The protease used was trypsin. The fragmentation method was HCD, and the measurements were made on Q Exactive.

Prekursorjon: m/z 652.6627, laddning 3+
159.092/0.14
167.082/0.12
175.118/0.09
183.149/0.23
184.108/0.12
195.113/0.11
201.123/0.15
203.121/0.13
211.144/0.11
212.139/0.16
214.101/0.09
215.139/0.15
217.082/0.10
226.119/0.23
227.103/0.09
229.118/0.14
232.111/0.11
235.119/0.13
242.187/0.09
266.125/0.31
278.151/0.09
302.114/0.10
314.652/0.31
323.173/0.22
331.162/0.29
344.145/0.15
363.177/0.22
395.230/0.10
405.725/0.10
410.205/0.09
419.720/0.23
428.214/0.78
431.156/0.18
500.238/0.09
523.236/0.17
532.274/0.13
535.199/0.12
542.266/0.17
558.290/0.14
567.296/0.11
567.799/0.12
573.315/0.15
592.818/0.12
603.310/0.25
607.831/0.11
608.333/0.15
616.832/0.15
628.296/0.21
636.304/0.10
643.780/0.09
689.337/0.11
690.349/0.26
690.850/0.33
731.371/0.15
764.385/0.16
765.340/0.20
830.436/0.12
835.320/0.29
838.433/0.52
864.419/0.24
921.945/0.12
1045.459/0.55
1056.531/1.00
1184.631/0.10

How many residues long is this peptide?
A total of 16 residues.

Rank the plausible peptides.
LDDWELKPEVQAEVER 0.99

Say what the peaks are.
159.092 -> imm W, 175.118 -> y1, 201.123 -> a2, 229.118 -> b2, 344.145 -> b3, 428.214 -> int. EVQA, 431.156 -> int. DWE, 532.274 -> y4, 592.818 -> y10++, 603.310 -> y5, 731.371 -> y6, 830.436 -> y7, 921.945 -> y15++, 1056.531 -> y9, 1184.631 -> y10

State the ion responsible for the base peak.
For m/z 1056.531, the assignment is y9: the last 9 residues (PEVQAEVER), charge 1+.